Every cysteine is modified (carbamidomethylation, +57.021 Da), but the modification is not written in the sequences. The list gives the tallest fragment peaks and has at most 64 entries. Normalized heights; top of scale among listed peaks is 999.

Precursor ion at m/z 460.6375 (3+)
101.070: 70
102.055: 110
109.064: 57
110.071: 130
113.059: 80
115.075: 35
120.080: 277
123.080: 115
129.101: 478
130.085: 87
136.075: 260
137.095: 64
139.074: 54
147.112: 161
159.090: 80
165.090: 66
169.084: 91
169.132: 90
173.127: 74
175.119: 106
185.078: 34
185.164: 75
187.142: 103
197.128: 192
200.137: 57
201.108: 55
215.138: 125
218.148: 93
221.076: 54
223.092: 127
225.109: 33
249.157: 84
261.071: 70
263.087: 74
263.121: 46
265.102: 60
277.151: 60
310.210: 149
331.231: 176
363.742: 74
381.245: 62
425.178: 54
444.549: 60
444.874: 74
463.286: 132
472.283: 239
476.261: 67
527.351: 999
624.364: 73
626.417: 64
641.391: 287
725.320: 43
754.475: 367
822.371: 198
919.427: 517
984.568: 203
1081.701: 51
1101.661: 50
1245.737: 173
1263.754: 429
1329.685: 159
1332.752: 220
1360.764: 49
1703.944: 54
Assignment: LSKVVNIVPVIAK
Confidence: 99%
Alternatives: none found
Mods: none
Elemental formula: C65H118N16O16
Monoisotopic mass: 1378.8912 Da
Backbone bonds with an ion: 6 of 12
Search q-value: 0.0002
Order not fixed by the main ion series: L1-V5, V8-V10
Assignments: b5 at 527.351, y1-H2O at 129.101, b7 at 754.475, b6 at 641.391, y3 at 331.231, y1 at 147.112, internal IVP at 310.210, y2 at 218.148, y1-NH3 at 130.085, a2 at 173.127, b6-NH3 at 624.364, y6 at 626.417, internal PVIA at 381.245, y2-H2O at 200.137

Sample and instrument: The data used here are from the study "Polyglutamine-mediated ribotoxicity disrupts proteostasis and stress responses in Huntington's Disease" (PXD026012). The study covers Homo sapiens and Mus musculus. Conditions of this sample: method: HCD, Orbitrap MS/MS peak list (MaxQuant). Proteins were subjected to digestion with trypsin. Multiply charged fragments may be listed at their singly charged m/z, since the data were charge-deconvoluted.